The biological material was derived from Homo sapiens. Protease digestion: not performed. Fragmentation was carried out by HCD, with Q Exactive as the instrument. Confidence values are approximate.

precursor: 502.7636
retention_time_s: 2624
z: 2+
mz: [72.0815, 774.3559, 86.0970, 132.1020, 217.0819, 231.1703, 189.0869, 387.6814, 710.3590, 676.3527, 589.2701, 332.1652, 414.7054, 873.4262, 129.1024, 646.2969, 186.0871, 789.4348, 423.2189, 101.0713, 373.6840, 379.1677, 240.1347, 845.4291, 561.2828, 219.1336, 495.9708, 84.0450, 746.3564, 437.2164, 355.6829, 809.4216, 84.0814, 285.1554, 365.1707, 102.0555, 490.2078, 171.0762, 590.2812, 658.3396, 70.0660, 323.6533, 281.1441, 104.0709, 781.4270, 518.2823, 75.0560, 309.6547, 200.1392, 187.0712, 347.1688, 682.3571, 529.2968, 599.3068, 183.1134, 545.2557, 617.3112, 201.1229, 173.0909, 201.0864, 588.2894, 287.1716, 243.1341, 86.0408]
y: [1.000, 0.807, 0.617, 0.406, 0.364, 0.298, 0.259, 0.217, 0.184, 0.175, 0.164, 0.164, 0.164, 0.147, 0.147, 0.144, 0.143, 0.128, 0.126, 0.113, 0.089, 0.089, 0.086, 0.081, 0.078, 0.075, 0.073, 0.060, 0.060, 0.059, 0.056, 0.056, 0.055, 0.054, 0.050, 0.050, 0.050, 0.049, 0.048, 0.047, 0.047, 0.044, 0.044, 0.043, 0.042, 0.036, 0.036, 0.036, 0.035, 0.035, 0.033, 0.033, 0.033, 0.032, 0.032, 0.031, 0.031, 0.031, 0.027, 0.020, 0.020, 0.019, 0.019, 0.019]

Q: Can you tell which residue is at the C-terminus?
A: Residue: leucine or isoleucine (L/I).

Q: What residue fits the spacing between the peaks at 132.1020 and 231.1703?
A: The two peaks differ by 99.0683; this matches valine (V), residue mass 99.0684.

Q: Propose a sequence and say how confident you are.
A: ADRM(ox)VGQVL, probability 99%

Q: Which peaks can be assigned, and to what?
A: 72.0815 V immonium, 774.3559 b7+, 86.0970 L/I immonium, 132.1020 y1+, 231.1703 y2+, 387.6814 b7++, 710.3590 b7-CH4SO+, 589.2701 b5+, 873.4262 b8+, 646.2969 b6+, 186.0871 internal GQ, 101.0713 Q immonium, 379.1677 b7-NH3++, 845.4291 a8+, 561.2828 a5+, 84.0450 Q-NH3 immonium, 746.3564 a7+, 437.2164 b8++, 809.4216 b8-CH4SO+, 285.1554 internal VGQ, 490.2078 b4+, 323.6533 b6++, 187.0712 b2+

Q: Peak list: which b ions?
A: b2, b4, b5, b6, b7 and b8.

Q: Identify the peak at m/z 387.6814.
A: It is b7++ at m/z 387.6814: the first 7 residues (ADRMVGQ), charge 2+.

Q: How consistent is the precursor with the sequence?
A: Calc. m/z 502.7633, error +0.6 ppm.